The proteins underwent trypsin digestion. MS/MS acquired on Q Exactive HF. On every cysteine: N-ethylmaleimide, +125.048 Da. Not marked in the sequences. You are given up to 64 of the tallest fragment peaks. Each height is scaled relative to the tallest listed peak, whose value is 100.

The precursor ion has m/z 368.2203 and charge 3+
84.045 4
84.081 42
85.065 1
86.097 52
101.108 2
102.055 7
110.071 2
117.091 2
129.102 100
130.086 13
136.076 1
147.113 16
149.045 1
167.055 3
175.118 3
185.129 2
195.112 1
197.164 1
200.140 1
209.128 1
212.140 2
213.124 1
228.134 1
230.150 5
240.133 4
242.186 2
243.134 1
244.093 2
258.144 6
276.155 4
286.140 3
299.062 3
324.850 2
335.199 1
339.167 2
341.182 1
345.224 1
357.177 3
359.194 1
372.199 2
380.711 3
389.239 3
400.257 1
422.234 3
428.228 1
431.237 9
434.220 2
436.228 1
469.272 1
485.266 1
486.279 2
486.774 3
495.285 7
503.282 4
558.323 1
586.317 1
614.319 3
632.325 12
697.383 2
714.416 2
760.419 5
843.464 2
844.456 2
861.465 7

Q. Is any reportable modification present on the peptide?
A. No, there is none to report.

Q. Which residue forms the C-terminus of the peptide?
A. Residue: lysine (K).

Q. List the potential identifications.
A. LKTKENLEK (0.99)

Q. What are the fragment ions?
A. 129.102 = y1-H2O; 86.097 = imm(L/I); 84.081 = imm(K-NH3); 147.113 = y1; 130.086 = y1-NH3; 632.325 = y5; 431.237 = y7^2; 495.285 = y8^2; 102.055 = imm(E); 861.465 = y7; 258.144 = y2-H2O; 760.419 = y6; 230.150 = KT internal; 276.155 = y2; 503.282 = y4; 84.045 = imm(E-H2O); 486.774 = y8-NH3^2; 380.711 = y6^2; 614.319 = y5-H2O; 357.177 = ENL internal; 422.234 = y7-H2O^2; 389.239 = y3; 843.464 = y7-H2O; 212.140 = KT-H2O internal; 101.108 = imm(K); 372.199 = y6-NH3^2; 242.186 = b2; 697.383 = b6-NH3; 486.279 = y8-H2O^2; 244.093 = EN internal; 339.167 = ENL-H2O internal; 714.416 = b6; 228.134 = NL internal; 200.140 = NL-CO internal; 341.182 = TKE-H2O internal; 359.194 = TKE internal; 243.134 = LE internal

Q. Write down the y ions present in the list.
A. y1, y2, y3, y4, y5, y6, y7 and y8.

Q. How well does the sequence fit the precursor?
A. Against the calculated m/z of 368.2204, the error is -0.3 ppm.

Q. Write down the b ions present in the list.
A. b2 and b6.

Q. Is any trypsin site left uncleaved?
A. 2: after K2 and K4.